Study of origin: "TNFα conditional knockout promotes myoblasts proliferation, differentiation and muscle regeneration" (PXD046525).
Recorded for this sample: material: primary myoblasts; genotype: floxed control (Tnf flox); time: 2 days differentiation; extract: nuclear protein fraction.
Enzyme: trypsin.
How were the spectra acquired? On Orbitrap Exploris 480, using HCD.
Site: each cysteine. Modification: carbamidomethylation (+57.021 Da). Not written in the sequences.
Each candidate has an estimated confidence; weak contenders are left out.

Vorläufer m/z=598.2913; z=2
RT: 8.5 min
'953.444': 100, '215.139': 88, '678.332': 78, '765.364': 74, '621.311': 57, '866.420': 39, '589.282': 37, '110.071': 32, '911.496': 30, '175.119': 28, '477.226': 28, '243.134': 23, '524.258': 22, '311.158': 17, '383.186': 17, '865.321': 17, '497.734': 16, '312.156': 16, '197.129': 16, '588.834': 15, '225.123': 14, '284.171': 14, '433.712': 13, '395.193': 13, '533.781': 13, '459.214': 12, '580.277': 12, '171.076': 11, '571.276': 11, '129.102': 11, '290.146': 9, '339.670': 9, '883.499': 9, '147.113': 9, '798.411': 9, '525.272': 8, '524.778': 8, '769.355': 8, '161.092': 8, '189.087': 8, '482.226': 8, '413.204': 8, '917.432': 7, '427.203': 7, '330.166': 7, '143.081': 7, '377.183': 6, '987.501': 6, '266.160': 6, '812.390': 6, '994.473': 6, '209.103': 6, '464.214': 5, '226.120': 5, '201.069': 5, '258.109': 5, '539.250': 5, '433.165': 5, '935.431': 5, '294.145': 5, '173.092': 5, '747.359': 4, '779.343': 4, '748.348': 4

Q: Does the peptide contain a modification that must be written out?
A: No modification to report.

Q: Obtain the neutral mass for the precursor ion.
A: (m/z − 1.00728) × 2 = 1194.568 Da.

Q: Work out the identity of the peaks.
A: y1 at 175.12 | y2 at 290.15 | y3 at 427.20 | y4 at 524.26 | y5 at 621.31 | y5++ at 311.16 | y6 at 678.33 | y6++ at 339.67 | y7 at 765.36 | y7++ at 383.19 | y8 at 866.42 | y8++ at 433.71 | y9 at 953.44 | y9++ at 477.23 | b2 at 243.13 | b3 at 330.17 | y7-H2O at 747.36 | y9-H2O at 935.43 | b2-H2O at 225.12 | b3-H2O at 312.16 | b4-H2O at 413.20 | a2 at 215.14 | p-H2O++ at 589.28 | int(ST-CO) at 161.09 | int(ST-H2O) at 171.08 | int(ST) at 189.09 | imm. H at 110.07

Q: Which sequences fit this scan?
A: ELSTSGPPHDR
Match confidence: almost certain

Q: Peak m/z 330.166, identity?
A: The ion b3 accounts for m/z 330.166: the first 3 residues (ELS), charge 1+.

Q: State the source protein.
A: Interferon-induced, double-stranded RNA-activated protein kinase (Eif2ak2, Q03963), residues 28 to 38.

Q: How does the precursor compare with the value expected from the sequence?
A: The theoretical value, m/z 598.2887, yields a relative error of +4.3 ppm.